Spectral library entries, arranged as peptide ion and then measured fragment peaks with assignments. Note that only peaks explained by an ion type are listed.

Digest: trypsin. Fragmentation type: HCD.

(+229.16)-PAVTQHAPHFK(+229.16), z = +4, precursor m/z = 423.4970
Mz=110.070 h=999 ion=Imm-H
Mz=120.080 h=234 ion=Imm-F
Mz=181.107 h=118 ion=HA-CO internal
Mz=207.123 h=129 ion=PH-CO internal
Mz=209.102 h=134 ion=HA internal
Mz=230.169 h=628 ion=tag ion
Mz=235.118 h=123 ion=PH internal
Mz=330.703 h=202 ion=y3++
Mz=367.170 h=68 ion=TQH internal
Mz=370.263 h=197 ion=a2
Mz=376.273 h=440 ion=y1
Mz=379.230 h=114 ion=y4++
Mz=398.258 h=740 ion=b2
Mz=432.247 h=78 ion=b6++
Mz=469.331 h=71 ion=a3
Mz=497.325 h=239 ion=b3
Mz=523.340 h=511 ion=y2
Mz=580.361 h=75 ion=b4-H2O
Mz=598.372 h=113 ion=b4
Mz=660.398 h=151 ion=y3
Mz=726.430 h=143 ion=b5
Mz=757.450 h=300 ion=y4
Estimated probability: 99%

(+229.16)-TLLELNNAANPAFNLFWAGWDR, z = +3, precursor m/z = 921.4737
Mz=120.080 h=94 ion=Imm-F
Mz=141.101 h=111 ion=PA-CO internal
Mz=158.091 h=63 ion=y1-NH3
Mz=159.090 h=77 ion=Imm-W
Mz=169.096 h=151 ion=PA internal
Mz=175.118 h=253 ion=y1
Mz=186.086 h=56 ion=NA internal
Mz=212.102 h=81 ion=NP internal
Mz=228.133 h=98 ion=LN internal
Mz=229.092 h=86 ion=NN internal
Mz=230.169 h=63 ion=tag ion
Mz=262.117 h=61 ion=FN internal
Mz=331.216 h=111 ion=b1
Mz=375.201 h=58 ion=FNL internal
Mz=430.206 h=87 ion=NPAF internal
Mz=444.299 h=247 ion=b2
Mz=533.243 h=126 ion=y4
Mz=543.289 h=70 ion=PAFNL internal
Mz=557.382 h=385 ion=b3
Mz=604.280 h=172 ion=y5
Mz=658.429 h=79 ion=a4
Mz=686.423 h=999 ion=b4
Mz=790.357 h=216 ion=y6
Mz=799.506 h=417 ion=b5
Mz=913.548 h=343 ion=b6
Mz=937.424 h=256 ion=y7
Mz=1027.591 h=185 ion=b7
Mz=1050.507 h=91 ion=y8
Mz=1098.627 h=149 ion=b8
Mz=1164.550 h=160 ion=y9
Mz=1169.664 h=110 ion=b9
Mz=1283.706 h=104 ion=b10
Mz=1311.618 h=178 ion=y10
Mz=1382.655 h=66 ion=y11
Mz=1479.706 h=293 ion=y12
Estimated probability: 99%

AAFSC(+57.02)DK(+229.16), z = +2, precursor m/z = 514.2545
Mz=115.086 h=100 ion=a2
Mz=120.080 h=999 ion=Imm-F
Mz=133.042 h=53 ion=Imm-C(cam)
Mz=143.081 h=83 ion=b2
Mz=191.117 h=36 ion=AF-CO internal
Mz=207.112 h=77 ion=FS-CO internal
Mz=219.112 h=18 ion=AF internal
Mz=220.074 h=12 ion=SC(+57.02)-CO internal
Mz=230.058 h=13 ion=SC(+57.02)-H2O internal
Mz=230.169 h=159 ion=tag ion
Mz=235.106 h=37 ion=FS internal
Mz=248.068 h=19 ion=SC(+57.02) internal
Mz=290.148 h=18 ion=b3
Mz=376.273 h=310 ion=y1
Mz=473.289 h=12 ion=y2-H2O
Mz=491.299 h=259 ion=y2
Mz=634.302 h=11 ion=y3-NH3
Mz=651.328 h=184 ion=y3
Mz=720.348 h=22 ion=y4-H2O
Mz=738.359 h=249 ion=y4
Mz=885.426 h=27 ion=y5
Estimated probability: 99%